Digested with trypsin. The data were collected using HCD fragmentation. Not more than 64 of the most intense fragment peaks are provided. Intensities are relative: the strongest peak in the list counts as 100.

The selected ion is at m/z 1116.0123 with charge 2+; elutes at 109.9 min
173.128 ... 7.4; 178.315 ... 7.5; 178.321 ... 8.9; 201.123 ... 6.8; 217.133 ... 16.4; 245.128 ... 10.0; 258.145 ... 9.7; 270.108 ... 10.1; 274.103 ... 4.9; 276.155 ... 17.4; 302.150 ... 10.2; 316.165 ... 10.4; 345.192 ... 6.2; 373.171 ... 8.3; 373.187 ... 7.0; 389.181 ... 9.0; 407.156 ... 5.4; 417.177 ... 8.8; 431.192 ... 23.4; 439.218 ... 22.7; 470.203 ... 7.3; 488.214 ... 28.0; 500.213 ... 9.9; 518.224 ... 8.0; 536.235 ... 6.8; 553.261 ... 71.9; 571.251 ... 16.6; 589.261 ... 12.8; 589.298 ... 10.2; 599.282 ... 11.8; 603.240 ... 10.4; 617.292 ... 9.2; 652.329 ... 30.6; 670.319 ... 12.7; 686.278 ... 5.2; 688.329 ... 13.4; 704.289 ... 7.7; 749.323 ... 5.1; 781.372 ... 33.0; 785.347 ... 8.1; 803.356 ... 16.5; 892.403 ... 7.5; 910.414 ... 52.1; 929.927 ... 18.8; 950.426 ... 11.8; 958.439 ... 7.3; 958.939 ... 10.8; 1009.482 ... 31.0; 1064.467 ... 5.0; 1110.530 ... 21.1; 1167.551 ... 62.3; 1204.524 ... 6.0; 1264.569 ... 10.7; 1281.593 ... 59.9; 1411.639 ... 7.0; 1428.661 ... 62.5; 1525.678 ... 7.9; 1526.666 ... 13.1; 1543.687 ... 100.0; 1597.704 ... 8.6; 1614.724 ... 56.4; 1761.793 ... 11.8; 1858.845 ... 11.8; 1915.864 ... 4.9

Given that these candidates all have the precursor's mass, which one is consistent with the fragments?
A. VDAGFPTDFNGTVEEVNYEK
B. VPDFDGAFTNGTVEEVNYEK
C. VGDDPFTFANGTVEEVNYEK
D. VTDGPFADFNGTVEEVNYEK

Choice D (VTDGPFADFNGTVEEVNYEK). The b and y ions that match come to 16 for A, 12 for B, 12 for C and 25 for D.

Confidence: near certain, 99%
Ions assigned: 276.155 y(2)+, 439.218 y(3)+, 553.261 y(4)+, 652.329 y(5)+, 781.372 y(6)+, 910.414 y(7)+, 1009.482 y(8)+, 1110.530 y(9)+, 1167.551 y(10)+, 1281.593 y(11)+, 1428.661 y(12)+, 1543.687 y(13)+, 1614.724 y(14)+, 1761.793 y(15)+, 1858.845 y(16)+, 929.927 y(16)++, 1915.864 y(17)+, 958.439 y(17)++, 201.123 b(2)+, 373.171 b(4)+, 617.292 b(6)+, 688.329 b(7)+, 803.356 b(8)+, 950.426 b(9)+, 1064.467 b(10)+, 258.145 y(2)-H2O+, 536.235 y(4)-NH3+, 892.403 y(7)-H2O+, 1264.569 y(11)-NH3+, 1411.639 y(12)-NH3+, 1525.678 y(13)-H2O+, 1526.666 y(13)-NH3+, 1597.704 y(14)-NH3+, 599.282 b(6)-H2O+, 670.319 b(7)-H2O+, 785.347 b(8)-H2O+, 1204.524 b(12)-H2O+, 173.128 a(2)+, 589.298 a(6)+, 217.133 internal-PF-CO, 245.128 internal-PF, 270.108 internal-DGP, 274.103 internal-TDG, 302.150 internal-GPF, 316.165 internal-PFA, 373.187 internal-GPFA, 407.156 internal-NYE, 417.177 internal-DGPF, 431.192 internal-PFAD, 958.939 y(17)++ isotope